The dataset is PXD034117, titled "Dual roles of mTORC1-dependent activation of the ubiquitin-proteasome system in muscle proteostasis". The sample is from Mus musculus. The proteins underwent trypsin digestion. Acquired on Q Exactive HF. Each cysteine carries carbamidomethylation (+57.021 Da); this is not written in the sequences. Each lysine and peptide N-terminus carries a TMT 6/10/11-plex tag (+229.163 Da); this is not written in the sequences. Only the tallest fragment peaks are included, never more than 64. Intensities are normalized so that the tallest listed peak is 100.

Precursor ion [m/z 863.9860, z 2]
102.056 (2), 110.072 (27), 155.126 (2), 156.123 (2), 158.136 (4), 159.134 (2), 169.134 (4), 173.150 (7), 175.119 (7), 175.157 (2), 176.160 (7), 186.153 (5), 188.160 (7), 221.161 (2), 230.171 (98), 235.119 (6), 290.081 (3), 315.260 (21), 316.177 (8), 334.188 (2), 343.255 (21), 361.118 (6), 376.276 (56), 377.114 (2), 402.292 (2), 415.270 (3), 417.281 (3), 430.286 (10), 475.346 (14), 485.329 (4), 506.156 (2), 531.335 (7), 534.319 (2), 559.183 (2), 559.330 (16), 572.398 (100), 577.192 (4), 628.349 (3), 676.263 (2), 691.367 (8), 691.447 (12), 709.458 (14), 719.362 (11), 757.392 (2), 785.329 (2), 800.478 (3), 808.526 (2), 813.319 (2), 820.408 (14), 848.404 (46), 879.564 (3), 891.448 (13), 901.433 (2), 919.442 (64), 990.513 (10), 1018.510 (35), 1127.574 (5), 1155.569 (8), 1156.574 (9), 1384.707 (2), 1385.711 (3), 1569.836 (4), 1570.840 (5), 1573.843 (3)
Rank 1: ISECEAVHPVK (confidence 99%)
Mods: only the fixed ones
Molecular formula: C70[13C]8H129N17[15N]2O22S
Monoisotopic mass: 1725.9489 Da
Precursor error: +4.9 ppm
Backbone bonds with an ion: 10 of 10
Species: Mus musculus
Residues whose order the peaks leave open: none
Ion assignments:
376.276,y1
475.346,y2
572.398,y3
709.458,y4
808.526,y5
879.564,y6
1384.707,y10
343.255,b1
430.286,b2
559.330,b3
719.362,b4
848.404,b5
919.442,b6
1018.510,b7
1155.569,b8
691.447,y4-H2O
901.433,b6-H2O
315.260,a1
402.292,a2
531.335,a3
691.367,a4
820.408,a5
891.448,a6
990.513,a7
1127.574,a8
235.119,int(HP)
290.081,int(EC)
334.188,int(VHP)
361.118,int(CEA)
377.114,int(SEC)
506.156,int(SECE)
102.056,immonium E
110.072,immonium H
230.171,cleaved tag
1156.574,b8 isotope
1385.711,y10 isotope